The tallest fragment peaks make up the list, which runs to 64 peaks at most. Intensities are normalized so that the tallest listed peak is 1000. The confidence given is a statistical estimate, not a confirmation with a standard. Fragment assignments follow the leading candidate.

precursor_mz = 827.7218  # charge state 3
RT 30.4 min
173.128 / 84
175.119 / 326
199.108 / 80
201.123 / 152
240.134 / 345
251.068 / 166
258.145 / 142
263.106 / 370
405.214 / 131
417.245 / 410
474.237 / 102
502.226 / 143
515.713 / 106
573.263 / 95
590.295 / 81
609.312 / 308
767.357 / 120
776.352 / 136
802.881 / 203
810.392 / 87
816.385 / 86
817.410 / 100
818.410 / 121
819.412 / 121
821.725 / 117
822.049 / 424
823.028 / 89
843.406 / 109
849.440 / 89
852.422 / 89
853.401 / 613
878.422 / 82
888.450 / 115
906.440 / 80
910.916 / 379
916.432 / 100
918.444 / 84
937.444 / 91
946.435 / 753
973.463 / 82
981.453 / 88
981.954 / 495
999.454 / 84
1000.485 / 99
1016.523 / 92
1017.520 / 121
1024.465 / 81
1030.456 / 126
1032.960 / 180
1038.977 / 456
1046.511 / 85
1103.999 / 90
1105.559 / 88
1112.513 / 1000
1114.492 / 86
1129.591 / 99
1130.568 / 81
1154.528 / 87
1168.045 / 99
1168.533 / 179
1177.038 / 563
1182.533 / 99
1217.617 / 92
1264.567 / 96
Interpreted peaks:
175.119: y1
417.245: y3
1217.617: y10
609.312: y10++
767.357: y13++
802.881: y14++
853.401: y15++
910.916: y16++
946.435: y17++
981.954: y18++
1038.977: y19++
1112.513: y20++
1177.038: y21++
258.145: b2
405.214: b3
590.295: b5
776.352: b7
1032.960: b19++
1030.456: y19-NH3++
1103.999: y20-NH3++
240.134: b2-H2O
502.226: b4-NH3
573.263: b5-NH3
821.725: p-H2O+++
822.049: p-NH3+++
173.128: int IS-CO
201.123: int IS
Peptide call: KEFNAADTASNDAEREISDLER
Probability: 0.99
Other candidates: none in contention
Mods: none | Formula: C101H161N31O42 | Monoisotopic mass: 2480.1415 Da | Share of listed intensity explained: 67% | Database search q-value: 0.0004 | Residues the ladder does not order: S10-D12, A13-D19, L20-E21

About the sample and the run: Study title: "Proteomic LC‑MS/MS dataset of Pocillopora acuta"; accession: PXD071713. The sample originates from Pocillopora acuta. Pools of 10 larvae extracted with TFA and neutralised with Tris, reduced (TCEP), alkylated (chloroacetamide), trypsin-digested and C18-desalted. NanoLC on CSH C18 with a 45 min gradient, Q Exactive HF, positive ESI, Top20 DDA. Experimental condition: material: whole larvae (pool of 10); time: planula larva. Enzyme: trypsin. Instrument used: Q Exactive HF. Fragmentation used: HCD.